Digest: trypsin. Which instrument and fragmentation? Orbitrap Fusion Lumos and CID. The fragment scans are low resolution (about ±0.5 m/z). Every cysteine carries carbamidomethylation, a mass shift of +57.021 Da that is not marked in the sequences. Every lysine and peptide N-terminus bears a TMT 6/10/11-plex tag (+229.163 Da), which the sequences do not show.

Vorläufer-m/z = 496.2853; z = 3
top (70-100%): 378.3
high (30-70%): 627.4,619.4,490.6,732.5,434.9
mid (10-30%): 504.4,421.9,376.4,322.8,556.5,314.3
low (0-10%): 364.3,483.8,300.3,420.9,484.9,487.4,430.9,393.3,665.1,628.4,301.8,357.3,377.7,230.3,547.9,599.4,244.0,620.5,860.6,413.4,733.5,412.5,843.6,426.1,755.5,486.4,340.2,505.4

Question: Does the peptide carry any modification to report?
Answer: No reportable modification.

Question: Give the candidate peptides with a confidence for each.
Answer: YPHQLDQK - firm

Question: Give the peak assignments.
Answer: 314.3 [b3(2+)], 376.4 [y1], 378.3 [b4(2+)], 393.3 [b1], 421.9 [y5-18(2+)], 430.9 [y5(2+)], 434.9 [b5(2+)], 486.4 [y2-18], 487.4 [y2-17], 490.6 [parent-18(3+)], 504.4 [y2], 505.4 [y2 iso1], 556.5 [b7(2+)], 599.4 [a3], 619.4 [y3], 620.5 [y3 iso1], 627.4 [b3], 628.4 [b3 iso1], 732.5 [y4], 733.5 [y4 iso1], 755.5 [b4], 843.6 [y5-17], 860.6 [y5]

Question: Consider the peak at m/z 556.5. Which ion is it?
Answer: The signal at m/z 556.5 corresponds to b7(2+), namely the first 7 residues (YPHQLDQ), charge 2+.

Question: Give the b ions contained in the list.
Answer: b1, b3, b4, b5 and b7.